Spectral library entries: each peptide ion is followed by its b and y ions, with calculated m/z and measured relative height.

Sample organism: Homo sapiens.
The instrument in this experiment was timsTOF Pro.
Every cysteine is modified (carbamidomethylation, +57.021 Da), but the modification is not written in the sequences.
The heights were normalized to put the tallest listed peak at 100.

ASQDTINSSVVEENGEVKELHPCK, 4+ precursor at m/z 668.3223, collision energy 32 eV
307.143	33	y2
404.196	16	y3
503.210	54	b5
541.255	65	y4
598.808	58	y10(2+)
654.339	26	y5
655.830	50	y11(2+)
720.351	66	y12(2+)
783.382	46	y6
784.872	100	y13(2+)
834.406	68	y14(2+)
883.941	20	y15(2+)
927.457	51	y16(2+)
1003.469	39	b10
1139.588	72	y9
1310.652	35	y11

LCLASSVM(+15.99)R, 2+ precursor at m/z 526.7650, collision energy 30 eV
274.122	30	b2
387.206	37	b3
421.223	20	y3
458.243	21	b4
508.255	23	y4
545.275	19	b5
595.287	100	y5
666.324	89	y6
779.408	96	y7
939.439	38	y8

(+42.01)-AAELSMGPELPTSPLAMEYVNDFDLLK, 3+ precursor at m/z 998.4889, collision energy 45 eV
314.135	93	b3
373.281	51	y3
427.219	100	b4
645.291	39	b6
702.313	83	b7
834.421	94	y14(2+)

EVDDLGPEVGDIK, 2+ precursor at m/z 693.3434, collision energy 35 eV
229.118	22	b2
260.197	52	y2
344.145	16	b3
375.224	28	y3
432.245	42	y4
459.172	68	b4
531.314	18	y5
572.256	35	b5
629.278	7	b6
660.356	11	y6
726.330	15	b7
757.409	100	y7
814.430	67	y8
855.373	5	b8
927.515	68	y9
954.441	11	b9
1011.463	7	b10
1042.542	20	y10
1157.568	19	y11

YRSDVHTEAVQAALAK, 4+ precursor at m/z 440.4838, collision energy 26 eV
218.150	40	y2
320.172	37	b2
331.234	60	y3
379.683	82	b6(2+)
402.271	35	y4
407.204	48	b3
473.308	29	y5
494.728	75	b8(2+)
522.231	77	b4
530.246	100	b9(2+)
579.781	55	b10(2+)
601.367	39	y6
621.299	56	b5
758.358	50	b6
988.448	30	b8
1059.485	35	b9

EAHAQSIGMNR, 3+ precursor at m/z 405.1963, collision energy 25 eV
289.162	38	y2
338.146	100	b3
409.183	24	b4
420.202	22	y3
477.224	47	y4
520.235	37	b10(2+)
537.242	56	b5
590.308	26	y5
624.274	25	b6
677.340	28	y6
805.398	33	y7

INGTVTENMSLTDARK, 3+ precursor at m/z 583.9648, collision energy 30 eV
228.134	59	b2
285.156	48	b3
352.208	96	y6(2+)
374.251	59	y3
395.725	38	y7(2+)
461.245	49	y8(2+)
489.278	38	y4
518.266	16	y9(2+)
582.788	14	y10(2+)
590.326	33	y5
633.311	55	y11(2+)
682.846	45	y12(2+)
703.410	100	y6
715.362	34	b7
733.369	53	y13(2+)
761.880	49	y14(2+)
790.442	42	y7
818.902	64	y15(2+)
829.405	23	b8
921.482	47	y8
1035.525	38	y9
1265.615	26	y11

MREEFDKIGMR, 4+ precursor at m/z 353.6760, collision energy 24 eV
288.149	44	b2
306.159	30	y2
347.155	53	b5(2+)
363.181	68	y3
417.191	56	b3
476.265	100	y4
604.360	46	y5
719.387	26	y6
808.329	40	b6

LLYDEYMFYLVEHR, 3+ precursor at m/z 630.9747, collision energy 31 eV
408.722	100	y6(2+)
540.289	64	y4
653.373	64	y5
816.436	31	y6
1094.545	16	y8

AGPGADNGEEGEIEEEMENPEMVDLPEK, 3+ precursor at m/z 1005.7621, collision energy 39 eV
354.177	69	b5
373.208	100	y3
469.204	47	b6
486.292	77	y4
529.265	87	y9(2+)
583.247	48	b7
601.319	97	y5
700.388	48	y6
716.328	36	y12(2+)
769.311	48	b9
831.428	28	y7
898.354	33	b10
960.471	36	y8
966.434	25	y16(2+)
1057.523	26	y9
1059.466	11	y18(2+)
1084.418	13	b12
1171.566	50	y10
1197.502	59	b13
1300.609	14	y11
1326.544	52	b14
1455.587	27	b15

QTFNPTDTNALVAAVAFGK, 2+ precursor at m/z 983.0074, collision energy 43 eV
351.203	31	y3
377.182	35	b3
422.240	70	y4
491.225	100	b4
521.308	36	y5
588.278	22	b5
592.345	51	y6
663.382	35	y7
689.325	24	b6
762.451	34	y8
804.352	43	b7
875.535	52	y9
905.400	20	b8
946.572	17	y10
1019.443	16	b9
1060.615	20	y11
1161.663	19	y12
1276.690	32	y13
1474.790	21	y15
1543.775	16	b15

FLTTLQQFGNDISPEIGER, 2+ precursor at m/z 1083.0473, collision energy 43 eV
361.183	82	y3
474.267	100	y4
576.339	84	b5
700.362	89	y6
704.398	75	b6
787.394	51	y7
900.479	56	y8
1036.546	54	b9
1129.548	55	y10
1186.570	40	y11
1333.638	56	y12
1461.697	51	y13
1465.732	48	b13

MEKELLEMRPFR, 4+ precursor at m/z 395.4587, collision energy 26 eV
322.187	100	y2
353.694	13	y5(2+)
389.185	31	b3
418.216	68	y6(2+)
419.240	82	y3
474.758	82	y7(2+)
518.228	62	b4
531.300	63	y8(2+)
575.341	15	y4
595.821	55	y9(2+)
631.312	43	b5
724.390	43	y11(2+)

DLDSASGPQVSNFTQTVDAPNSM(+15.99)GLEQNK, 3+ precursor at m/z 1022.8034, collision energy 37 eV
261.156	56	y2
344.145	51	b3
389.214	68	y3
431.177	68	b4
502.214	92	b5
518.257	48	y4
567.266	44	y10(2+)
589.246	34	b6
602.785	75	y11(2+)
646.268	66	b7
660.298	35	y12(2+)
688.362	6	y6
709.833	39	y13(2+)
743.321	37	b8
760.357	48	y14(2+)
871.379	31	b9
874.910	48	y16(2+)
922.430	52	y8
948.444	94	y17(2+)
970.448	57	b10
1005.465	82	y18(2+)
1036.473	21	y9
1048.981	63	y19(2+)
1057.480	33	b11
1098.516	37	y20(2+)
1133.526	51	y10
1171.523	15	b12
1204.563	35	y11
1239.582	100	y23(2+)
1283.098	43	y24(2+)
1318.591	27	b13
1319.590	38	y12
1419.639	29	b14